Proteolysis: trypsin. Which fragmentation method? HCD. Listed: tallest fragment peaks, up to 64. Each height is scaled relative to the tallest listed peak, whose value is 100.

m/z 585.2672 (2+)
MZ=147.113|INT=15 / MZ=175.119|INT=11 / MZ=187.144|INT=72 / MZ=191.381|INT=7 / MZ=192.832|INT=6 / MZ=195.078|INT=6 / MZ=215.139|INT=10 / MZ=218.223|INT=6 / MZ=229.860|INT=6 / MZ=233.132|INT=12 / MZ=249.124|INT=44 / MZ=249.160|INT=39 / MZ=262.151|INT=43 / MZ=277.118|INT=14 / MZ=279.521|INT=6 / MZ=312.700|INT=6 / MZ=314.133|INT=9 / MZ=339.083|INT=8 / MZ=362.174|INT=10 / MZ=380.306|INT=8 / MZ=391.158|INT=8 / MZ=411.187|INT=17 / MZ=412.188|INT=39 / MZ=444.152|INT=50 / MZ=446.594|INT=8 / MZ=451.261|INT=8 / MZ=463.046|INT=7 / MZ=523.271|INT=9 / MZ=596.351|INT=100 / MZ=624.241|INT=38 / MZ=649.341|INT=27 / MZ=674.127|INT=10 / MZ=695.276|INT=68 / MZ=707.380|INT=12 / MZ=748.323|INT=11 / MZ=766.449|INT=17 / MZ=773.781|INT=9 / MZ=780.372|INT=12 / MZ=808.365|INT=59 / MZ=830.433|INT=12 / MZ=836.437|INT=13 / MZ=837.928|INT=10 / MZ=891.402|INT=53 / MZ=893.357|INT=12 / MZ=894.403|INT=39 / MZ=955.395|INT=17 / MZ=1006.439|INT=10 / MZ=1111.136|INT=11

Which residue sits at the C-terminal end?
Residue: arginine (R).

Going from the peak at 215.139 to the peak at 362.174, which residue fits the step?
The spacing comes out at 147.035. That corresponds to methionine (M) with oxidation, residue mass 147.035.

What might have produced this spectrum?
1) TLM[Oxidation]IAC[Carbamidomethyl]SDSR, probability 99%

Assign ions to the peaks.
175.119 = y1, 187.144 = a2, 215.139 = b2, 262.151 = y2, 362.174 = b3, 624.241 = y5, 695.276 = y6, 808.365 = y7, 891.402 = y8-CH4SO, 955.395 = y8

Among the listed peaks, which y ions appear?
y1, y2, y5, y6, y7 and y8.

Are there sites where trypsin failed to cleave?
No missed sites.

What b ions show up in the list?
b2 and b3.